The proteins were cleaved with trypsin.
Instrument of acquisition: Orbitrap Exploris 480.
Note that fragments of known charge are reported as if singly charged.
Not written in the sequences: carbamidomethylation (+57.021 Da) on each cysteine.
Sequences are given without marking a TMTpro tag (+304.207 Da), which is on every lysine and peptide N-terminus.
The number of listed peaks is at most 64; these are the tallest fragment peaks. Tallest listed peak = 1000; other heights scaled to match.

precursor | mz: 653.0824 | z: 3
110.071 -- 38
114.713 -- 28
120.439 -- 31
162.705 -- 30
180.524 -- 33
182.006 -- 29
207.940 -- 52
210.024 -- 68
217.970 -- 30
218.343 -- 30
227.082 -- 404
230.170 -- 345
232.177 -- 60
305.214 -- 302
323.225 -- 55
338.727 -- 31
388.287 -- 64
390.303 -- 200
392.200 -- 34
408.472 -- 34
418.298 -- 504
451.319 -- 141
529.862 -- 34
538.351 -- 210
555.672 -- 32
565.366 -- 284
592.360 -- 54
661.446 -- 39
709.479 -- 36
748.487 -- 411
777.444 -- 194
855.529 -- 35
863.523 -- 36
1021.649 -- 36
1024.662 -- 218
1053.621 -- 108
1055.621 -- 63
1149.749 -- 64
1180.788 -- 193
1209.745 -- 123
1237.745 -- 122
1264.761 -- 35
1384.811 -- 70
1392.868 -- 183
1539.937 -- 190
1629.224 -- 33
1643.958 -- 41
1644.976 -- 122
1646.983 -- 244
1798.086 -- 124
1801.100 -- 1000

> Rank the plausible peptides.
{"IFPDKPISK": "99%"}

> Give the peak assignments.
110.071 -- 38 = unassigned
114.713 -- 28 = unassigned
120.439 -- 31 = unassigned
162.705 -- 30 = unassigned
180.524 -- 33 = unassigned
182.006 -- 29 = unassigned
207.940 -- 52 = unassigned
210.024 -- 68 = unassigned
217.970 -- 30 = unassigned
218.343 -- 30 = unassigned
227.082 -- 404 = unassigned
230.170 -- 345 = unassigned
232.177 -- 60 = unassigned
305.214 -- 302 = tag ion
323.225 -- 55 = unassigned
338.727 -- 31 = unassigned
388.287 -- 64 = unassigned
390.303 -- 200 = a1
392.200 -- 34 = unassigned
408.472 -- 34 = unassigned
418.298 -- 504 = b1
451.319 -- 141 = y1
529.862 -- 34 = unassigned
538.351 -- 210 = y2
555.672 -- 32 = unassigned
565.366 -- 284 = b2
592.360 -- 54 = unassigned
661.446 -- 39 = unassigned
709.479 -- 36 = unassigned
748.487 -- 411 = y4
777.444 -- 194 = b4
855.529 -- 35 = internal-PDKPI
863.523 -- 36 = unassigned
1021.649 -- 36 = unassigned
1024.662 -- 218 = unassigned
1053.621 -- 108 = unassigned
1055.621 -- 63 = unassigned
1149.749 -- 64 = unassigned
1180.788 -- 193 = y5
1209.745 -- 123 = b5
1237.745 -- 122 = unassigned
1264.761 -- 35 = unassigned
1384.811 -- 70 = unassigned
1392.868 -- 183 = y7
1539.937 -- 190 = y8
1629.224 -- 33 = unassigned
1643.958 -- 41 = unassigned
1644.976 -- 122 = unassigned
1646.983 -- 244 = unassigned
1798.086 -- 124 = unassigned
1801.100 -- 1000 = unassigned

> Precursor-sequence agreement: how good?
The deviation from the calculated m/z of 653.0816 is +1.2 ppm.

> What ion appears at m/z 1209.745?
The peak at m/z 1209.745 is b5: the first 5 residues (IFPDK), charge 1+.

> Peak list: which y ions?
y1, y2, y4, y5, y7 and y8.

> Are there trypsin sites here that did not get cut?
No missed cleavages.